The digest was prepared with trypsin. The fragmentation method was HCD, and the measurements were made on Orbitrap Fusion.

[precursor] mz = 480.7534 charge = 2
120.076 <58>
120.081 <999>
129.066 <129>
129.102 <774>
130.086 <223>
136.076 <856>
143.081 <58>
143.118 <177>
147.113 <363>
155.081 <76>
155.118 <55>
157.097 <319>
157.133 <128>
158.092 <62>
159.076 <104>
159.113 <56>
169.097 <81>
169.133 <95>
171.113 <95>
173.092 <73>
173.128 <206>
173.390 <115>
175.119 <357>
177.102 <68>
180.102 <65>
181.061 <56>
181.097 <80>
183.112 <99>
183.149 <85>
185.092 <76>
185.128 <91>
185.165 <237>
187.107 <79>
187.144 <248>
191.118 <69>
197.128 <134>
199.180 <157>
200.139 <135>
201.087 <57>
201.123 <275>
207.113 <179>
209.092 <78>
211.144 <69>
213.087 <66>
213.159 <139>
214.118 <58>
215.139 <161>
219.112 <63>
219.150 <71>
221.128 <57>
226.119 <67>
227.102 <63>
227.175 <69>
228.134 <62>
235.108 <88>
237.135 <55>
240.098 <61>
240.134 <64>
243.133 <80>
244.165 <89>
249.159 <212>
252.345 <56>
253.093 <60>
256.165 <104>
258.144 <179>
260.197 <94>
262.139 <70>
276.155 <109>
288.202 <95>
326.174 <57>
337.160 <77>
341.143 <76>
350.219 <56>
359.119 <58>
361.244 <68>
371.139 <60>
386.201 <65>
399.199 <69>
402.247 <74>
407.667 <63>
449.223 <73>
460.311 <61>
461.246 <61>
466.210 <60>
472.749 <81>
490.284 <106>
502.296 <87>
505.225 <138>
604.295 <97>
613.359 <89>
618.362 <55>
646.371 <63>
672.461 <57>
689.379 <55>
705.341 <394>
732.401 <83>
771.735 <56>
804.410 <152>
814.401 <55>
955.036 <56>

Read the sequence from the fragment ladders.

The precursor, m/z 480.7534 with charge state 2+, has neutral mass 959.492 Da.

The y series goes from the C-terminus, and its starting value is water plus a proton (19.018):
y1 147.113: +128.095 = K
y2 276.155: +129.042 = E
y4 505.225: +229.070 = a gap (could be D + N, in either order)
y5 604.295: +99.070 = V
y6 705.341: +101.046 = T
y7 804.410: +99.069 = V
Going from the last y ion to the whole peptide (MH+): 156.09 = a gap (could be R, or G + V, in either order)

b-ion series, N-terminus onward, starting at 1.007 (a proton):
b? 157.097: +156.090 = a gap (could be R, or G + V, in either order)
b? 256.165: +99.068 = V
b? 814.401: +558.236 = unidentified residues
Delta mass, final b ion to full peptide (MH+ minus water): 128.09 = K

So far the sequence reads [156.090]VTV[229.070]EK, with masses in place of the unread parts.

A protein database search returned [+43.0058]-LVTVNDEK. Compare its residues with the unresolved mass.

Gap 156.090 -> [+43.0058]-L (156.090)
Gap 229.070 -> ND (229.070)
Peptide mass: 959.492 Da (calculated).

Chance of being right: 90%
Annotated peaks: 129.10: a1, 130.09: y1-NH3, 147.11: y1, 157.10: b1, 256.17: b2, 258.14: y2-H2O, 276.16: y2, 359.12: internal NDE, 505.23: y4, 604.30: y5, 705.34: y6, 804.41: y7, 814.40: b7